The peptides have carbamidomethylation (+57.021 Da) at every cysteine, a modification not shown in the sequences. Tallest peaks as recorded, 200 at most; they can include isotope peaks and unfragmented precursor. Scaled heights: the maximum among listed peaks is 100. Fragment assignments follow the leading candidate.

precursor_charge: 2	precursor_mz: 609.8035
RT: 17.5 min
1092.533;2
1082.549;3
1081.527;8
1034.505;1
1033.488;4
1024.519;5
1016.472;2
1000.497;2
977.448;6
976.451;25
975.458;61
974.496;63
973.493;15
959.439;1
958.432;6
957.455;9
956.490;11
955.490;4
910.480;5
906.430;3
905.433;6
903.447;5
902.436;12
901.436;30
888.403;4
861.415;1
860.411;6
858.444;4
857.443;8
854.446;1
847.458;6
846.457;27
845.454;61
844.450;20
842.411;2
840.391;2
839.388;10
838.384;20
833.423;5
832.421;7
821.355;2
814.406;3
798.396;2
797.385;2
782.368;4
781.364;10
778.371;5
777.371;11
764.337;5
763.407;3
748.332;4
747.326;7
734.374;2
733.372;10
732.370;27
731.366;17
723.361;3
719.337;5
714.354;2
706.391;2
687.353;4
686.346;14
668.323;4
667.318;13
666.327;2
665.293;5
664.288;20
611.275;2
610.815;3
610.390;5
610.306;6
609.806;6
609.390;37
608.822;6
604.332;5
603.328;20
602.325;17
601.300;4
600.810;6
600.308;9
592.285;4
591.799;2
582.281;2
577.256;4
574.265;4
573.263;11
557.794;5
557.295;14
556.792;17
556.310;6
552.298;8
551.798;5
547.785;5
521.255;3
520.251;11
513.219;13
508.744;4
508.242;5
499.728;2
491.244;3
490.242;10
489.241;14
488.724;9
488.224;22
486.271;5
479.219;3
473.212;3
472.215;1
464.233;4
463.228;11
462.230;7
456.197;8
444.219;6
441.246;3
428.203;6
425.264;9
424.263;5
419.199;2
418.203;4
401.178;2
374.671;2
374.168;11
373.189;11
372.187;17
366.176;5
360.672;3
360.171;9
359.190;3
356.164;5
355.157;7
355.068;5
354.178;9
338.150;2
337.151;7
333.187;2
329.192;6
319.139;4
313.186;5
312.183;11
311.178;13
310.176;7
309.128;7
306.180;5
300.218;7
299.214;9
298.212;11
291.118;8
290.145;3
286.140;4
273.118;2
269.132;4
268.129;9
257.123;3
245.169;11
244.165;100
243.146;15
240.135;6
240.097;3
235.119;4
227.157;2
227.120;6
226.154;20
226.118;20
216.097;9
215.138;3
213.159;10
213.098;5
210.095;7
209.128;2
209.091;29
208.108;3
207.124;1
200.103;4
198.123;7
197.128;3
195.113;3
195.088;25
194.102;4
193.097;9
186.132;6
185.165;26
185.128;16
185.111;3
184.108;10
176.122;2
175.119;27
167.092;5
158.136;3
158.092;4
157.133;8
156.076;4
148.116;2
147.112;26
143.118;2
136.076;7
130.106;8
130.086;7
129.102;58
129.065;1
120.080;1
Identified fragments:
  120.080 immonium F
  129.102 y(1)-H2O
  130.086 y(1)-NH3
  130.106 y(1)-H2O 13C
  147.112 y(1)
  148.116 y(1) 13C
  167.092 a(2)
  195.088 b(2)
  226.154 y(2)-H2O
  227.157 y(2)-H2O 13C
  244.165 y(2)
  245.169 y(2) 13C
  291.118 b(3)-H2O
  309.128 b(3)
  319.139 int(GNF)
  359.190 y(3)
  366.176 int(HLD)
  374.168 b(7)(2+)
  374.671 b(7)(2+) 13C
  428.203 a(4)
  456.197 b(4)
  463.228 int(PHLD)
  464.233 int(PHLD) 13C
  479.219 b(9)-H2O(2+)
  488.224 b(9)(2+)
  488.724 b(9)(2+) 13C
  513.219 b(5)
  609.806 p(2+)
  610.306 p(2+) 13C
  706.391 y(6)
  719.337 a(7)
  747.326 b(7)
  748.332 b(7) 13C
  763.407 y(7)
  832.421 a(8)
  833.423 a(8) 13C
  842.411 b(8)-H2O
  860.411 b(8)
  861.415 b(8) 13C
  910.480 y(8)
  1024.519 y(9)
  1081.527 y(10)
Best match: HGNFGPHLDPK (very high)
PTMs: none
Elemental formula: C55H79N17O15
Theoretical neutral mass: 1217.5942 Da
Error: -1.4 ppm
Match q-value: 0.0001
From protein: Sex comb on midleg-like protein 2 (SCML2, Q9UQR0)
Taxon: Homo sapiens
Measured neutral mass: 1217.592 Da
Order taken from the database: P6-H7
Probably co-isolated: NKELEIAQDR (2+, m/z 608.32): y(1) 175.119, b(2) 243.146, y(2) 290.145, b(3) 372.187, y(3) 418.203, y(4) 489.241, y(5) 602.325, y(6) 731.366, y(7) 844.450, y(8) 973.493

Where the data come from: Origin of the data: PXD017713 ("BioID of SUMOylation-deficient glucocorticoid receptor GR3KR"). Sample source (organism): Homo sapiens. The sample was digested using trypsin. For these measurements the instrument was LTQ Orbitrap Elite and fragmentation was done by HCD.